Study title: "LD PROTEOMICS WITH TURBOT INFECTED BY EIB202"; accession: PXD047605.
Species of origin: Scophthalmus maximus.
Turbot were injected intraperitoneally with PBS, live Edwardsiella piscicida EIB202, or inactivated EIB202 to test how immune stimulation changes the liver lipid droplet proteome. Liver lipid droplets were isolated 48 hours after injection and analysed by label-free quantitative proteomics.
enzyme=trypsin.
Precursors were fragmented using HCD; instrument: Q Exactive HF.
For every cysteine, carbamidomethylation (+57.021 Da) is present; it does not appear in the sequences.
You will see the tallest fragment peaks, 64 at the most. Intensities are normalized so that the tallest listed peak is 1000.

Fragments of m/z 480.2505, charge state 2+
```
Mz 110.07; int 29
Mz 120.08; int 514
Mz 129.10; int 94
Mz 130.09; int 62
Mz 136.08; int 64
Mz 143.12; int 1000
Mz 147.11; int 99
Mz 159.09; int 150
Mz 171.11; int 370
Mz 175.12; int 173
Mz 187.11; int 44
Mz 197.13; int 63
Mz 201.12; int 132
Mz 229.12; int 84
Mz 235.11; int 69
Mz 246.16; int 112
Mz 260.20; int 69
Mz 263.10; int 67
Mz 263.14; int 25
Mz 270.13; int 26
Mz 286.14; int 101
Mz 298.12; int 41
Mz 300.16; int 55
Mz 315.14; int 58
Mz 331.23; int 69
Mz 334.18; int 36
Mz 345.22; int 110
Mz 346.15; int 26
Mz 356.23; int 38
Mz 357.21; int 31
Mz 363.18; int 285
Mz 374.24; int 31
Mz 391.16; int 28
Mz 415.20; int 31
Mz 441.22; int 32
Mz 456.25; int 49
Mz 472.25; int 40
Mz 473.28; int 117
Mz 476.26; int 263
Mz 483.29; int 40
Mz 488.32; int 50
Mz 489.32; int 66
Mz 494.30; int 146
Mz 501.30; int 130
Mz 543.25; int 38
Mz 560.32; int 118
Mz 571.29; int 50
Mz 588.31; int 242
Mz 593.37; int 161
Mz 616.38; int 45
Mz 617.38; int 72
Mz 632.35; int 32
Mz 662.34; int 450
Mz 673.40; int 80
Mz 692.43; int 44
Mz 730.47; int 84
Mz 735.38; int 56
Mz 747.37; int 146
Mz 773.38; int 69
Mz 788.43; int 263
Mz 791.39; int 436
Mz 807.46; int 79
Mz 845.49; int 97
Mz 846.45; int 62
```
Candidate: [Gln->pyro-Glu]-QLFDQVAR [99%]
Modifications: cyclisation to pyroglutamate on the N-terminus | Chemical formula: C43H66N12O13 | Precursor error: -0.8 ppm | Stretches of unproven order: Q1-L2
Identified fragments: y1 at 175.12 | y2 at 246.16 | y3 at 345.22 | y4 at 473.28 | y5 at 588.31 | y6 at 735.38 | y4-NH3 at 456.25 | y5-NH3 at 571.29 | a2 at 197.13 | internal FDQ at 391.16 | Imm-F at 120.08
Probably co-isolated: GLEWIGMR, charge 2, m/z 481.25; its peaks: b2 at 171.11 | b3 at 300.16 | y3 at 363.18 | y4 at 476.26 | y5 at 662.34 | y6 at 791.39